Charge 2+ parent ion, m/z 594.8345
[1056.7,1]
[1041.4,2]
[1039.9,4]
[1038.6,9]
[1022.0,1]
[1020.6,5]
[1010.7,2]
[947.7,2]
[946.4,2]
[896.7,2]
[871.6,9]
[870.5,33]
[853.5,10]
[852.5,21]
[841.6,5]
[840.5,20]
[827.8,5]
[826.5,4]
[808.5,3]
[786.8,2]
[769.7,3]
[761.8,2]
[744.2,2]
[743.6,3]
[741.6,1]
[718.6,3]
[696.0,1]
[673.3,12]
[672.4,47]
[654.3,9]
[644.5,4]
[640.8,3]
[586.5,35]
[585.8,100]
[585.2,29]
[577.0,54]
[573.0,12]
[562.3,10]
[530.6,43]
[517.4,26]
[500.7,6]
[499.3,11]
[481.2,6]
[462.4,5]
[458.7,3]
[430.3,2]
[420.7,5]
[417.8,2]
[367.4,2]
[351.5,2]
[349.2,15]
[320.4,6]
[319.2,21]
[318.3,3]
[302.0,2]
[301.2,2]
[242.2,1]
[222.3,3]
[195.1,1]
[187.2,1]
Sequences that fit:
1. EGR(+6.02)PPEPTPAK(+4.03) [very high, 99%]
Precursor error: +0.1 ppm | Bond coverage: 7 of 10 | From protein: Serine/arginine repetitive matrix protein 2 (SRRM2, Q9UQ35) | Position in protein: 2592-2602
Peak identities:
y2	222.3
y3-18	301.2
y3	319.2
b3	349.2
y8^2+	420.7
y5-18	499.3
y5	517.4
y10^2+	530.6
p-18^2+	585.8
a6	644.5
b6-18	654.3
b6	672.4
b6 isotope	673.3
y7	743.6
y8	840.5
y8 isotope	841.6
b8-18	852.5
b8	870.5
b8 isotope	871.6
b10-18	1020.6
b10	1038.6

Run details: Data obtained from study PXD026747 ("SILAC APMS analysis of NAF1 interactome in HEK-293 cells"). Source species: Homo sapiens. Experimental condition: strain: Flp-In T-REx 293; material: cells; time: 3 h induction. The sample was digested using trypsin. The peptides were measured on LTQ Orbitrap Elite. Low-resolution MS/MS; allow 0.5 m/z on fragment masses.